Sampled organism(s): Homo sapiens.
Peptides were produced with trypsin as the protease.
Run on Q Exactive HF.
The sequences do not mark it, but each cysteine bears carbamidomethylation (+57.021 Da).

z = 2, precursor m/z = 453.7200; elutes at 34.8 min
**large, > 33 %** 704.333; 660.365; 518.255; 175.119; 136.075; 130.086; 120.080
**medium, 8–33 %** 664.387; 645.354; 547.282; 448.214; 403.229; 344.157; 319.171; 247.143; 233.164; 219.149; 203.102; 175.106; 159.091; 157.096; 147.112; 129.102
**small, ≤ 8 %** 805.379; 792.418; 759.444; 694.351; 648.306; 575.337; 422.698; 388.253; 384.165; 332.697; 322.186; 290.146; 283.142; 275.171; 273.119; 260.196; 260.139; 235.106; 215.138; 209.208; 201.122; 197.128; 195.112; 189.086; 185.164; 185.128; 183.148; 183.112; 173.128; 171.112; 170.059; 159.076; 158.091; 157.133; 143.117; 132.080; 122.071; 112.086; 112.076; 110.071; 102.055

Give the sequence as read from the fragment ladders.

For precursor m/z 453.7200 and charge 2+: neutral mass 905.425 Da.

Take water plus a proton (19.018) as the start and read the y series from the C-terminus:
y1 175.119: +156.101 = R
y2 290.146: +115.027 = D
y3 403.229: +113.083 = L/I
y4 518.255: +115.026 = D
y5 704.333: +186.078 = W
y6 805.379: +101.046 = T
Taking the last y ion from MH+ leaves 101.05 = T

The matched peptide is TTWDIDR, calculated mass 905.424 Da. These steps cannot tell L from I.

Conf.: very high, 99%
Marked peaks:
m/z 112.086: Imm-R-NH3
m/z 158.091: y(1)-NH3
m/z 159.091: Imm-W
m/z 175.106: a(2)
m/z 175.119: y(1)
m/z 203.102: b(2)
m/z 273.119: y(2)-NH3
m/z 290.146: y(2)
m/z 344.157: y(5)-NH3 2+
m/z 403.229: y(3)
m/z 518.255: y(4)
m/z 704.333: y(5)
m/z 805.379: y(6)